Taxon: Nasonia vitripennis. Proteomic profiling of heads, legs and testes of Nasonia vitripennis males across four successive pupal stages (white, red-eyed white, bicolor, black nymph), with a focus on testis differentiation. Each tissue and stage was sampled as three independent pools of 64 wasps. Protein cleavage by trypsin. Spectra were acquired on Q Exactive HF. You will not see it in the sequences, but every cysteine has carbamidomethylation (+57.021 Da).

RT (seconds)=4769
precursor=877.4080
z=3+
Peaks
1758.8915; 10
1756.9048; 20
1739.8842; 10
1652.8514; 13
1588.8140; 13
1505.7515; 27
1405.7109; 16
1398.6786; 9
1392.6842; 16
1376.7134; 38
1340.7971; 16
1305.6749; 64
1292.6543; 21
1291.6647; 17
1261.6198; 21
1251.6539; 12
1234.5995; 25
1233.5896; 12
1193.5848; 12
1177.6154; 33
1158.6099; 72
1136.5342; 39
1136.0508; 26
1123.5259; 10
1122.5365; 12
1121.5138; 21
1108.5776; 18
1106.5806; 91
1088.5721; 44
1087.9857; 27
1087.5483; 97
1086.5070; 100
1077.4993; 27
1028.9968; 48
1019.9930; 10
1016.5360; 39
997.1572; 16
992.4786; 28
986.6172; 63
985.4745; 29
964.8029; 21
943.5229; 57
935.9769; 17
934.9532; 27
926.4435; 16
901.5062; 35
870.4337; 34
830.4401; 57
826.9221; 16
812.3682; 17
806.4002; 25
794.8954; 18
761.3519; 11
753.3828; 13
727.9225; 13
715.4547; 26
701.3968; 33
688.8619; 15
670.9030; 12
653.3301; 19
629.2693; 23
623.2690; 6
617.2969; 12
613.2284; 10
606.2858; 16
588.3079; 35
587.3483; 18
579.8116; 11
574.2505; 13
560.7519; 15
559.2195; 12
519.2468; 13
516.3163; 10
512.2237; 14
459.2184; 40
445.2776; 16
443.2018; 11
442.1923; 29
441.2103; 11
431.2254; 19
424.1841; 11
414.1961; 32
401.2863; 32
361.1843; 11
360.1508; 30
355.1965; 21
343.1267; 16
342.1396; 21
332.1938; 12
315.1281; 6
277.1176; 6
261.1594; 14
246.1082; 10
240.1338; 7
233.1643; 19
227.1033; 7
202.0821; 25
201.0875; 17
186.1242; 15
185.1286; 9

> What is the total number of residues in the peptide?
Length: 25 residues.

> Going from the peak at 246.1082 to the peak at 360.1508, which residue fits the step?
The separation is 114.0426, consistent with asparagine (N) at residue mass 114.0429.

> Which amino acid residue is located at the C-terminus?
It is arginine (R).

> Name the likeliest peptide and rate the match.
TGSNVDSTESFEAFAADADKADLLR
Reliability: firm

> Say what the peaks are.
401.2863 [y3+], 516.3163 [y4+], 587.3483 [y5+], 715.4547 [y6+], 901.5062 [y8+], 1016.5360 [y9+], 1158.6099 [y11+], 579.8116 [y11++], 1305.6749 [y12+], 1376.7134 [y13+], 688.8619 [y13++], 1505.7515 [y14+], 753.3828 [y14++], 1652.8514 [y15+], 826.9221 [y15++], 1739.8842 [y16+], 870.4337 [y16++], 934.9532 [y17++], 985.4745 [y18++], 1028.9968 [y19++], 1086.5070 [y20++], 1136.0508 [y21++], 246.1082 [b3+], 360.1508 [b4+], 459.2184 [b5+], 574.2505 [b6+], 926.4435 [y17-NH3++], 1019.9930 [y19-H2O++], 1077.4993 [y20-H2O++], 342.1396 [b4-H2O+], 343.1267 [b4-NH3+], 441.2103 [b5-H2O+], 442.1923 [b5-NH3+], 431.2254 [a5+]
Likely interfering peptide: EAFNNAYLELGGLGER, charge 2, m/z 876.93; its peaks: 201.0875 [b2+], 361.1843 [y3+], 588.3079 [y6+], 701.3968 [y7+], 830.4401 [y8+], 943.5229 [y9+], 1106.5806 [y10+], 1177.6154 [y11+], 1291.6647 [y12+], 1392.6842 [b13+], 1405.7109 [y13+]